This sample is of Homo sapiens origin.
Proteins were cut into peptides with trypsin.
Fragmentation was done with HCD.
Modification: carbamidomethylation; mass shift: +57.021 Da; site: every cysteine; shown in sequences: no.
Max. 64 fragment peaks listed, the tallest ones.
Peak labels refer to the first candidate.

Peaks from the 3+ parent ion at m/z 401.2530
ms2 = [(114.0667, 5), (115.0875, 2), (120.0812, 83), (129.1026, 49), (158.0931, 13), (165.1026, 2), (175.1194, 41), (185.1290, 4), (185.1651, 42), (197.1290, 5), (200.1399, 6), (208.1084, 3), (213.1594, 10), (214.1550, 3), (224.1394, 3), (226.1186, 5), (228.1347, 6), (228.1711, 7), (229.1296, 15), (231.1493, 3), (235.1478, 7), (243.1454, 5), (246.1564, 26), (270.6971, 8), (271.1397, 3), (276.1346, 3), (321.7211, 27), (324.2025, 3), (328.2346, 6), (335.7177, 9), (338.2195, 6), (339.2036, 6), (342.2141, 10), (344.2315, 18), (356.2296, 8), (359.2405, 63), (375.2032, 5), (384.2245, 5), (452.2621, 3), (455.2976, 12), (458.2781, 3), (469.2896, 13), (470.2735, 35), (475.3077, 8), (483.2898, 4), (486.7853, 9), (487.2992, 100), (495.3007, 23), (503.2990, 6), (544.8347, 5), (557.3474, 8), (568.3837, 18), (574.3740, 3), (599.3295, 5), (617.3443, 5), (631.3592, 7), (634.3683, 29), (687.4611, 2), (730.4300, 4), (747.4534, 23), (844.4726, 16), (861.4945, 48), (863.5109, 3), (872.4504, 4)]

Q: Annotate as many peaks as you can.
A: 175.12 y1 | 246.16 y2 | 359.24 y3 | 487.30 y4 | 634.37 y5 | 747.45 y6 | 861.49 y7 | 495.30 y8^2 | 544.83 y9^2 | 213.16 b2 | 455.30 b4 | 568.38 b5 | 158.09 y1-NH3 | 229.13 y2-NH3 | 342.21 y3-NH3 | 469.29 y4-H2O | 470.27 y4-NH3 | 617.34 y5-NH3 | 730.43 y6-NH3 | 844.47 y7-NH3 | 486.79 y8-NH3^2 | 185.17 a2 | 185.13 int LA | 200.14 int NL-CO | 228.13 int NL | 228.17 int VK | 243.15 int KN | 276.13 int FQ | 356.23 int KNL | 375.20 int NLF | 503.30 int KNLF | 120.08 immonium F

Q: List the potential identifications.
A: LVKNLFQLAR (99%)

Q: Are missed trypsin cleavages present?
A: n = 1; after K3.

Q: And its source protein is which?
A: Vacuolar protein sorting-associated protein 4B (VPS4B, O75351), residues 215 to 224.